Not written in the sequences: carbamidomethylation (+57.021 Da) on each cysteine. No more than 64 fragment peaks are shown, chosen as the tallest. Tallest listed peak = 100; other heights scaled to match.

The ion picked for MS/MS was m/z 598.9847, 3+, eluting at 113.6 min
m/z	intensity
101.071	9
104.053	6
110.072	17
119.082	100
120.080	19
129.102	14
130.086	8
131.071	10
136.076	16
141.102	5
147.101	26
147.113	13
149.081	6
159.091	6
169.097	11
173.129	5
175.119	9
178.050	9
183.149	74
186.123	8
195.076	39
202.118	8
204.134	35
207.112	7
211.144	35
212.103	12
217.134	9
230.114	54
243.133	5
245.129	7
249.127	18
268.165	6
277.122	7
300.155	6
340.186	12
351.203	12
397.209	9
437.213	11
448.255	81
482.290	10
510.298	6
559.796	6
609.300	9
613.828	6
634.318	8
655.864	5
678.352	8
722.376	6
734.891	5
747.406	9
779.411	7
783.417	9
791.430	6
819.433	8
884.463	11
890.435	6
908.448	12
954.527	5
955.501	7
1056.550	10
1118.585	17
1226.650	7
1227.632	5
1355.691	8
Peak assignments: y1 +K (147.113) | y2 +G (204.134) | y3 +F (351.203) | y4 +P (448.255) | y6 +AD (634.318) | y7 +L (747.406) | y8 +H (884.463) | y9 +A (955.501) | y10 +T (1056.550) | y12 +GL (1226.650) | y12^2 (613.828) | y13 +E (1355.691) | y13^2 (678.352) | y14^2 +I (734.891) | y15^2 +P (783.417) | b2 +TQ (230.114) | y1-18 (129.102) | y1-17 (130.086) | y2-18 (186.123) | b2-18 (212.103) | b7-17 (722.376) | a2 (202.118) | int IEG (300.155) | int PIE (340.186) | int PIEG (397.209) | int HLAD (437.213) | imm Q (101.071) | imm H (110.072) | imm F (120.080)
Hits:
1) TQPIEGLTAHLADPFGK: 0.99
Modified residues: none; Formula: C81H127N21O25; Calculated mass: 1793.9312 Da; Share of listed intensity explained: 45%; Bond coverage: 13 of 16; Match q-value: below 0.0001; Residues the ladder does not order: T1-Q2, G6-L7, A12-D13

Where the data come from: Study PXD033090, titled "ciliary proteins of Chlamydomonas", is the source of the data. This one is from Chlamydomonas reinhardtii. Sample conditions: strain: 21gr (CC-1690, mt+); genotype: wild type; material: cilia. Protease for the digest: trypsin. The instrument was Q Exactive HF, and the fragmentation method was HCD.